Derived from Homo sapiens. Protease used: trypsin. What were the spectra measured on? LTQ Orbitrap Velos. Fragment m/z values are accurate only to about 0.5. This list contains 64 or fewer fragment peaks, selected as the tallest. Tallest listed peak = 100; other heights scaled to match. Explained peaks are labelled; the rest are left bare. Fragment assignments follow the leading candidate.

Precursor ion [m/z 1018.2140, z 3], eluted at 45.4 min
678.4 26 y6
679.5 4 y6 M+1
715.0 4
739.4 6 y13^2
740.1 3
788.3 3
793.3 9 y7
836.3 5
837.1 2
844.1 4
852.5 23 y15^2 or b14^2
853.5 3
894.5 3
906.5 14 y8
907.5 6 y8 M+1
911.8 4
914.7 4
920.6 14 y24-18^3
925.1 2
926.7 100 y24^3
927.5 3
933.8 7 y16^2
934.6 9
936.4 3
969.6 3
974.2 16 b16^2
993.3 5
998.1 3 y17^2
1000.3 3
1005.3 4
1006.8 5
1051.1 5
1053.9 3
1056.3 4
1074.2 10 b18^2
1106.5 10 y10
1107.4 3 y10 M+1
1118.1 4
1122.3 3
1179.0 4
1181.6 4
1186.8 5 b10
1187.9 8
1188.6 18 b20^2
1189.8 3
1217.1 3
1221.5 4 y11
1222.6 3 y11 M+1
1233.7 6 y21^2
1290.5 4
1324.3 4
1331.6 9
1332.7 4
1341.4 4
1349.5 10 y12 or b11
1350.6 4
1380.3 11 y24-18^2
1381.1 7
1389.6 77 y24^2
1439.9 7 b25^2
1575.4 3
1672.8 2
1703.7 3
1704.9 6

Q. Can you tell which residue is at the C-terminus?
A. Arginine, symbol R.

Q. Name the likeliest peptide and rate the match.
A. FKPTLSQQQKYPEKQDTVIDGSFIVR
P(correct): 99%

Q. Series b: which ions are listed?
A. b10, b16, b18, b20 and b25.